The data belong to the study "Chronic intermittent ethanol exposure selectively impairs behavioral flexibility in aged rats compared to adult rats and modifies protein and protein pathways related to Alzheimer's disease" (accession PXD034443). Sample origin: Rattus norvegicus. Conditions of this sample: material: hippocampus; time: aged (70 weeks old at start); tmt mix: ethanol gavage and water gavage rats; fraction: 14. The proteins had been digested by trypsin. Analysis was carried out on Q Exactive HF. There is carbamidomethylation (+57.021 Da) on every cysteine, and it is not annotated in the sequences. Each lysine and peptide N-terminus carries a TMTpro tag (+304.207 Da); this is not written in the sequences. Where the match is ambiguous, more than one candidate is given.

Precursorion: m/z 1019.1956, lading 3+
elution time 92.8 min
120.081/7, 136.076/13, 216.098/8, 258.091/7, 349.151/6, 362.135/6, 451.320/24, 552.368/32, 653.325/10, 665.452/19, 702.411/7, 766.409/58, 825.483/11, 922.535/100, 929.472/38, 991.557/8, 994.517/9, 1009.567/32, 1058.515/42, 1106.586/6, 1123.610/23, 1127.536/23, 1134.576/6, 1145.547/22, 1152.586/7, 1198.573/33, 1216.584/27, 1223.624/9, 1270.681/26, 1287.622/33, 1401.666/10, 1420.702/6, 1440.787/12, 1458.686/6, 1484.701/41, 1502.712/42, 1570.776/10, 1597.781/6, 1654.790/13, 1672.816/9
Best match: M[+15.9949]SNIYESAANTLGIFNSPCLTK, probability 0.99
Modified residues: oxidation on M1; Elemental formula: C121[13C]14H217N29[15N]4O42S2; Calculated mass: 3054.5651 Da; Cleavages seen: 19 of 21; Precursor neutral mass: 3054.565 Da; Order not fixed by the main ion series: M1-N3
Interpreted peaks:
451.32  y1 +K
552.37  y2 +T
665.45  y3 +L
825.48  y4 +C
922.54  y5 +P
1009.57  y6 +S
1123.61  y7 +N
1270.68  y8 +F
1440.79  y10 +GI
653.33  b3 +M[+15.9949]SN
766.41  b4 +I
929.47  b5 +Y
1058.52  b6 +E
1145.55  b7 +S
1216.58  b8 +A
1287.62  b9 +A
1401.67  b10 +N
1502.71  b11 +T
1672.82  b13 +LG
991.56  y6-H2O
1106.59  y7-NH3
702.41  b4-CH4SO
994.52  b6-CH4SO
1127.54  b7-H2O
1152.59  b8-CH4SO
1198.57  b8-H2O
1223.62  b9-CH4SO
1484.70  b11-H2O
1597.78  b12-H2O
216.10  internal-NT
258.09  internal-PC
349.15  internal-FNS
120.08  imm. F
136.08  imm. Y